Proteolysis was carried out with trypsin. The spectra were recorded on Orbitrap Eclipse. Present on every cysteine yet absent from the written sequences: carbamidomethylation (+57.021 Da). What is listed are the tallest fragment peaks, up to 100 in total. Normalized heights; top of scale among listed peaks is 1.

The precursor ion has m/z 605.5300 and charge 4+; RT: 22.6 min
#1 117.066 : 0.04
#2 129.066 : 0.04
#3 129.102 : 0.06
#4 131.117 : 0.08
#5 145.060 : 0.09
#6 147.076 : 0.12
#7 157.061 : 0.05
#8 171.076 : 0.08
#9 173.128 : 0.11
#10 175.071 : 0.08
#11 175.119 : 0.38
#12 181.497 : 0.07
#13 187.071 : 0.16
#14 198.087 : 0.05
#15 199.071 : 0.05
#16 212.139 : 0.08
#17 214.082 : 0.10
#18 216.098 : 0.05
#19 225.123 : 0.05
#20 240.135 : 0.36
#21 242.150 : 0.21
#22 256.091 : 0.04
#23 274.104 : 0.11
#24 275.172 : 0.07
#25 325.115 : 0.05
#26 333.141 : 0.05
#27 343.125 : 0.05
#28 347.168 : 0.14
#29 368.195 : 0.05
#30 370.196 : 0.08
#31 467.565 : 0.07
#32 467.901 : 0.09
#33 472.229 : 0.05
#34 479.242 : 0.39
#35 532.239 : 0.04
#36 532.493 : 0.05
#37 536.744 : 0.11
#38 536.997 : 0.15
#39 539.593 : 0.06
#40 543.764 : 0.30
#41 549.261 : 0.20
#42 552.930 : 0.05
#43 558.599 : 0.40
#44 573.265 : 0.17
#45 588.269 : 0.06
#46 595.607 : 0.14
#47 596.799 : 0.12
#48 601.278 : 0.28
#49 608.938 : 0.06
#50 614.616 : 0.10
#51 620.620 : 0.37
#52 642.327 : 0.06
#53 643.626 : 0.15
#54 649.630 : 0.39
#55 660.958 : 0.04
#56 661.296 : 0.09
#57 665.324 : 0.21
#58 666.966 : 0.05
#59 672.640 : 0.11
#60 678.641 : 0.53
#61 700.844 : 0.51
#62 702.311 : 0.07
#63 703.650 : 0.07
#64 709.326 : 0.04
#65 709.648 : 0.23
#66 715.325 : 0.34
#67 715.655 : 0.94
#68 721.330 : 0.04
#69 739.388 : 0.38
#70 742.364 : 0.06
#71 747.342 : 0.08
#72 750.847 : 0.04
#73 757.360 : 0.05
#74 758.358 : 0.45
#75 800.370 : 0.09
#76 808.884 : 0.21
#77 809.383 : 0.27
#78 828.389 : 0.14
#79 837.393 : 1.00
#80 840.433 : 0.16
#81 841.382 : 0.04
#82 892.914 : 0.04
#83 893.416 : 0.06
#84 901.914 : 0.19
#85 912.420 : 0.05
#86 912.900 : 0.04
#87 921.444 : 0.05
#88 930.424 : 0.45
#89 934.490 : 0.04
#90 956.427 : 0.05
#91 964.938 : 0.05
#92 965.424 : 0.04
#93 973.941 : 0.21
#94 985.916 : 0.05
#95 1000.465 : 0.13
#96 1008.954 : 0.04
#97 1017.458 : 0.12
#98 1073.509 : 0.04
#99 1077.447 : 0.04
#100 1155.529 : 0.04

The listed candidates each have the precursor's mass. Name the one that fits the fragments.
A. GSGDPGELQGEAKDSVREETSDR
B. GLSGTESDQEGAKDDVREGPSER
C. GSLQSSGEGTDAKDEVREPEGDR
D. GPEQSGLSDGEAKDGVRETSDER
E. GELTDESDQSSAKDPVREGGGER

The answer is C.

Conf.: 0.99
Annotation:
117.07	a(2)
145.06	b(2)
147.08	internal-SS-CO
157.06	internal-SS-H2O
175.07	internal-SS
175.12	y(1)
187.07	internal-GE
198.09	internal-QS-H2O
216.10	internal-QS
240.14	b(3)-H2O
242.15	internal-LQ
274.10	internal-SGE
347.17	y(3)
368.20	b(4)-H2O
467.57	y(12)^3
467.90	y(12)^3 M+1
479.24	y(8)^2
539.59	y(14)^3
543.76	y(9)^2
558.60	y(15)^3
573.27	y(5)
601.28	y(10)^2
620.62	y(17)^3
649.63	y(18)^3
665.32	y(11)^2
678.64	y(19)^3
700.84	y(12)^2
702.31	y(6)
721.33	y(20)^3
758.36	y(13)^2
800.37	y(14)-NH3^2
808.88	y(14)^2
809.38	y(14)^2 M+1
828.39	y(15)-H2O^2
837.39	y(15)^2
841.38	y(7)-NH3
892.91	y(16)-H2O^2
893.42	y(16)-H2O^2 M+1
901.91	y(16)^2
930.42	y(17)^2
964.94	y(18)-H2O^2
965.42	y(18)-NH3^2
973.94	y(18)^2
1017.46	y(19)^2